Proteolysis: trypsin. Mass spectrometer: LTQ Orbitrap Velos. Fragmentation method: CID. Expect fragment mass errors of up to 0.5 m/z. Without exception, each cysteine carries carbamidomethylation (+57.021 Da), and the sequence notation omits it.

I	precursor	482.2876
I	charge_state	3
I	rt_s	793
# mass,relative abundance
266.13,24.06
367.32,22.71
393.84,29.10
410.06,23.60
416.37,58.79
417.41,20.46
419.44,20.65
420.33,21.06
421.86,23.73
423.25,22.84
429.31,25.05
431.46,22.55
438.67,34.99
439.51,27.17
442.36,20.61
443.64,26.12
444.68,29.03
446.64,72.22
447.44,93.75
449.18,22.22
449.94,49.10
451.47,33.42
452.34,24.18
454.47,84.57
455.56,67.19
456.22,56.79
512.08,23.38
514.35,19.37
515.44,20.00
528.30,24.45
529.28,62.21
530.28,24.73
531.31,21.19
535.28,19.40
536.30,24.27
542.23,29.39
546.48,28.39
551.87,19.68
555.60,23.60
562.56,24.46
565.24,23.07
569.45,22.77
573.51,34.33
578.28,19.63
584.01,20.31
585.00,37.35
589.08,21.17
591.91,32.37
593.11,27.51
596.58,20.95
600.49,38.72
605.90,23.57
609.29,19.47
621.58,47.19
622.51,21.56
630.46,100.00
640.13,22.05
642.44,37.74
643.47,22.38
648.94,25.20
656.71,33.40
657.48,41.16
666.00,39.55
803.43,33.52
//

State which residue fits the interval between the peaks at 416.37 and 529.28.
The separation is 112.91, consistent with leucine or isoleucine (L/I) at residue mass 113.08.

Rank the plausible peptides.
1. K(+4)LNQNSNLIHQK(+4)	confident, 98%

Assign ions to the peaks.
416.37 (y3 +HQK(+4)) | 529.28 (y4 +I) | 642.44 (y5 +L) | 600.49 (y10++) | 656.71 (y11++ +L) | 803.43 (b7) | 515.44 (b9++ +LI) | 584.01 (b10++ +H) | 417.41 (y3 13C) | 530.28 (y4 13C)

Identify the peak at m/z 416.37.
m/z 416.37 is y3: the last 3 residues (HQK), charge 1+.

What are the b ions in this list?
b7, b9 and b10.